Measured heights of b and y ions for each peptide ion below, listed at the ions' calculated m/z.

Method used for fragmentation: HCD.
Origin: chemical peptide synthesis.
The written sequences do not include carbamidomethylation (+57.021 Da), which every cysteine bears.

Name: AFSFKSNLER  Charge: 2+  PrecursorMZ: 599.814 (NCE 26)
175.119   16% = y1
219.113   29% = b2
304.162   3% = y2
306.145   23% = b3
373.711   13% = y6++
447.246   23% = y7++
490.762   100% = y8++
531.289   10% = y4
564.296   42% = y9++
618.321   74% = y5
668.340   3% = b6
746.416   45% = y6
893.484   26% = y7
980.516   55% = y8

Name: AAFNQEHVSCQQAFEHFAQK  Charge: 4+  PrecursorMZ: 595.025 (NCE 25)
143.081   15% = b2
147.113   4% = y1
453.727   1% = y7++
489.246   3% = y8++
572.935   3% = y14+++
615.949   3% = y15+++
630.336   2% = y5
658.636   6% = y16+++
696.650   38% = y17+++
697.320   15% = y11++
740.836   8% = y12++
745.673   100% = y18+++
759.378   3% = y6
769.352   19% = y19+++
790.370   4% = y13++
858.899   5% = y14++
906.447   5% = y7
923.420   3% = y15++
977.484   6% = y8
987.450   3% = y16++

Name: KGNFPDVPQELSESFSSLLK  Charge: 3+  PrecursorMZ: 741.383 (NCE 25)
147.113   6% = y1
260.197   5% = y2
300.167   1% = b3
330.161   2% = b6++
373.281   3% = y3
379.695   2% = b7++
428.222   5% = b8++
447.235   12% = b4
460.313   8% = y4
492.251   7% = b9++
499.264   2% = y9++
547.345   12% = y5
555.806   6% = y10++
556.772   37% = b10++
613.314   13% = b11++
656.830   14% = b12++
659.315   7% = b6
694.413   18% = y6
721.352   1% = b13++
732.883   38% = y13++
758.383   100% = b7
764.868   3% = b14++
781.445   37% = y7
855.436   2% = b8
881.918   1% = b16++
888.457   6% = y16++
910.488   34% = y8
983.495   18% = b9
997.520   75% = y9
1038.518   1% = b19++
1110.604   22% = y10
1112.537   35% = b10
1225.621   9% = b11
1239.647   14% = y11
1312.653   2% = b12
1367.705   2% = y12
1464.758   2% = y13